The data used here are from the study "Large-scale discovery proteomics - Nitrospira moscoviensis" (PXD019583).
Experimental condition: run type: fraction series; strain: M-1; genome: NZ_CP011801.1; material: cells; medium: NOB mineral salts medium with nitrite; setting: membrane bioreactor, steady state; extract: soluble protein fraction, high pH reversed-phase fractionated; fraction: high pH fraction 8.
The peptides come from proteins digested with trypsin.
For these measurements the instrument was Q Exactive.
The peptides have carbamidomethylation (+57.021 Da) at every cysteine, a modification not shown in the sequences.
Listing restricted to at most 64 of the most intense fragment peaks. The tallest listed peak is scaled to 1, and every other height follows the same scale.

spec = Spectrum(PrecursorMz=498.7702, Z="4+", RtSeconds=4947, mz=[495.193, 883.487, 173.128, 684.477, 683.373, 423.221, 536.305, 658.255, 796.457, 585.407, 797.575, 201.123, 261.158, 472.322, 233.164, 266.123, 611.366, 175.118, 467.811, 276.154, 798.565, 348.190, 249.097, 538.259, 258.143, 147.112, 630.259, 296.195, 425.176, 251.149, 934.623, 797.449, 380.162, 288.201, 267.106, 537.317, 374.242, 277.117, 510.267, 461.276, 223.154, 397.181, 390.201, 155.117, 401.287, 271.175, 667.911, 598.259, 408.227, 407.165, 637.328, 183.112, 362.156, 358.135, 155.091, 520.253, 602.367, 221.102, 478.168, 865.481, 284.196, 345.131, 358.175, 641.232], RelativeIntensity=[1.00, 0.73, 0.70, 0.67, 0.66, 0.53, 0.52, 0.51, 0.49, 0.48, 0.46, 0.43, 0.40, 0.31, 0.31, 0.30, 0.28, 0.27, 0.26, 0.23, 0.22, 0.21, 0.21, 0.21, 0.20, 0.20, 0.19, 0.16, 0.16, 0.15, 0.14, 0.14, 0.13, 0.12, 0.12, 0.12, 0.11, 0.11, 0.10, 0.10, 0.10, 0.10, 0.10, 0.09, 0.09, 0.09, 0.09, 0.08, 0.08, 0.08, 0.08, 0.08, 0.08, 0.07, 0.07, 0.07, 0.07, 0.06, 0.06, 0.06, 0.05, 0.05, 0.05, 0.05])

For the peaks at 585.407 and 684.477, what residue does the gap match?
Between the peaks lies a gap of 99.070, matching valine (V), for which the residue mass is 99.068.

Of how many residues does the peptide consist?
Number of residues: 17.

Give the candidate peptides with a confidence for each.
HQNDYLGTEHLVLAILR [very high]

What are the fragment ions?
495.193,b4
684.477,y6
658.255,b5
585.407,y5
472.322,y4
266.123,b2
611.366,y11(2+)
175.118,y1
467.811,y8(2+)
249.097,b2-NH3
630.259,a5
425.176,GTEH internal
934.623,y8
380.162,b3
288.201,y2
401.287,y3
271.175,y2-NH3
667.911,y12(2+)
598.259,b10(2+)
362.156,b3-H2O
358.135,QND internal
602.367,y11-H2O(2+)
478.168,b4-NH3
284.196,VLA internal
641.232,b5-NH3

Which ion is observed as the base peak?
m/z 495.193: b4, the first 4 residues (HQND), charge 1+.

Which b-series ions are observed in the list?
b2, b3, b4, b5 and b10.

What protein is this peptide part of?
Negative regulator of genetic competence ClpC/MecB (clpC, A0A0K2GD33), residues 23 to 39.